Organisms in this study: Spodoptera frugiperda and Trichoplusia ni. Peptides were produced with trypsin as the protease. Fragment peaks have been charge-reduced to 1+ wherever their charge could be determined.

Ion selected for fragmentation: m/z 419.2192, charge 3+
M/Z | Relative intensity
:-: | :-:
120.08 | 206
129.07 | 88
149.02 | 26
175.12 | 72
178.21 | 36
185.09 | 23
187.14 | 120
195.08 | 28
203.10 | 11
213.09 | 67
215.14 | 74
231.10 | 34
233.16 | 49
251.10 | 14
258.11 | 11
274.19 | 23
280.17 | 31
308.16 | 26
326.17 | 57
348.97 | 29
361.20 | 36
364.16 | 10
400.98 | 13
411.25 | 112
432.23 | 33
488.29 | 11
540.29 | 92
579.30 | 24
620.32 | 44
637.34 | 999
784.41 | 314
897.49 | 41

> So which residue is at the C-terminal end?
The residue is arginine (R).

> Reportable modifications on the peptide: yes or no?
Nope.

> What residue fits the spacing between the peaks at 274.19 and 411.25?
Here the gap is 137.06, a match for histidine (H) with its residue mass of 137.06.

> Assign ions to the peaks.
- y5, 637.34
- y6, 784.41
- immonium F, 120.08
- int TL-CO, 187.14
- y3, 411.25
- y4, 540.29
- b2, 129.07
- int TL, 215.14
- y1, 175.12
- int ET-H2O, 213.09
- y5-NH3, 620.32
- y7, 897.49
- int ET, 231.10
- y2, 274.19
- int ET-CO, 203.10
- b3, 258.11
- int PEH, 364.16

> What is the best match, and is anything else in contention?
GAETLFPEHVR, very high

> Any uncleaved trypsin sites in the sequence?
None present.

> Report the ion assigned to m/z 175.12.
Identity of m/z 175.12: y1 - the last residue (R), charge 1+.

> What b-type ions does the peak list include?
b2 and b3.

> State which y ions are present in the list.
y1, y2, y3, y4, y5, y6 and y7.